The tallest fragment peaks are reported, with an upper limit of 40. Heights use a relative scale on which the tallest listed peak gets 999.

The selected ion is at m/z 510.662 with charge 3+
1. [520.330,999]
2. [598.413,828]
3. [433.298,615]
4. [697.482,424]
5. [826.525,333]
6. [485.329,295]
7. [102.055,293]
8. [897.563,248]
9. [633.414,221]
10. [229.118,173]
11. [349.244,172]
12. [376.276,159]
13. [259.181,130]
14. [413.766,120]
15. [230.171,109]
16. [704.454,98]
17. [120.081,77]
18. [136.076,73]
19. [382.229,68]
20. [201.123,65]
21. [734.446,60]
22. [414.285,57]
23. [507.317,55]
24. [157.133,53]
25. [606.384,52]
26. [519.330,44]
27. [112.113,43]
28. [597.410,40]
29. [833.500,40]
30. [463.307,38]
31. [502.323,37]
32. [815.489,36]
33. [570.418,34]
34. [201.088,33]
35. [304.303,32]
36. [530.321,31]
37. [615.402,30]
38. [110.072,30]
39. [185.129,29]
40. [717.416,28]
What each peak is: y1 +K[TMT6plex] (376.276), y2 +S (463.307), y5 +LQE (833.500), b3 +[TMT6plex]-LAA (485.329), b4 +L (598.413), b5 +V (697.482), y5-H2O (815.489), a4 (570.418), imm(E) (102.055), tag ion (230.171)
Best candidate: [TMT6plex]-LAALVLQESK[TMT6plex] - very strong
Mods: a TMT 6/10/11-plex tag on the N-terminus and a TMT 6/10/11-plex tag on K10
Elemental formula: C64[13C]8H126N14[15N]2O19
Explained intensity: 36%
Bonds covered: 5 of 9
Protein: FERM domain containing 4B (Frmd4b, A0A8I5ZUV5)
Residues: 167-176
Taxon: Rattus norvegicus

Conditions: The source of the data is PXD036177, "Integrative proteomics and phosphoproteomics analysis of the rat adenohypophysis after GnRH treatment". Origin (species): Rattus norvegicus. The sample: material: adenohypophysis; multiplexed conditions: negative control and GnRH (gonadorelin) treated. Digestion: trypsin. Peptides were fragmented with HCD and the spectra were recorded on Q Exactive HF.